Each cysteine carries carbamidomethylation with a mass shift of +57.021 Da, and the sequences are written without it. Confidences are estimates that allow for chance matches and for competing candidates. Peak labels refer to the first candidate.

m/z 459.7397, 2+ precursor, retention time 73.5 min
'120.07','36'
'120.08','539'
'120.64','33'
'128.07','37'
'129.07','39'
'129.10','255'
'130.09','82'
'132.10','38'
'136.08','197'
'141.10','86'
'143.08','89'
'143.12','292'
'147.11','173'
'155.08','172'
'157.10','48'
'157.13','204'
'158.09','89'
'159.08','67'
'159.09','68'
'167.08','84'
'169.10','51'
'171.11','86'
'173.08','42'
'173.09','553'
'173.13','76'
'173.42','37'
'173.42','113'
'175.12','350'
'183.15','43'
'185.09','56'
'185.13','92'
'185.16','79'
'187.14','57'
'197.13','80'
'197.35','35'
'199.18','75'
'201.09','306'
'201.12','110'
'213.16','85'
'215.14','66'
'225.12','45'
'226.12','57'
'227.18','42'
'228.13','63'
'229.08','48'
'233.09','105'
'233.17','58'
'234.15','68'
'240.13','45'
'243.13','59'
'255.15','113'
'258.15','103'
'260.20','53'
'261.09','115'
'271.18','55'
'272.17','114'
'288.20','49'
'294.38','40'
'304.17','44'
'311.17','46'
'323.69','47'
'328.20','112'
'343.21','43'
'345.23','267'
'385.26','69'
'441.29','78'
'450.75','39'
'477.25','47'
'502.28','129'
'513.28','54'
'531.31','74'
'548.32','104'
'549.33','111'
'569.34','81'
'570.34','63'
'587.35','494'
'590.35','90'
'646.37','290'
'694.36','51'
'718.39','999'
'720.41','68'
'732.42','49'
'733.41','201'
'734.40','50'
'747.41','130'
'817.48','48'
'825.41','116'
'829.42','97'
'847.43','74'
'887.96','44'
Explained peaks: 158.09 [y1-NH3] | 173.09 [a2] | 175.12 [y1] | 201.09 [b2] | 271.18 [y2-NH3] | 288.20 [y2] | 328.20 [y3-NH3] | 345.23 [y3] | 441.29 [y4-NH3] | 569.34 [y5-H2O] | 587.35 [y5] | 718.39 [y6] | 829.42 [y7-H2O] | 847.43 [y7]
Assignment: AEMELGLR
ID confidence: confident
Calculated mass: 917.4641 Da
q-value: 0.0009
Neutral mass: 917.465 Da

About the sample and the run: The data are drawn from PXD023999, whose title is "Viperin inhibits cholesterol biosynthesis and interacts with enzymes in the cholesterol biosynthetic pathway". This one is from Homo sapiens. Experimental condition: strain: HEK293T; material: cells; genotype: 3x-FLAG-viperin overexpression; treatment: anti-FLAG pull-down; extract: anti-FLAG immunoprecipitation. Peptides were generated by digestion with trypsin. The fragmentation method was HCD, and the measurements were made on Orbitrap Fusion.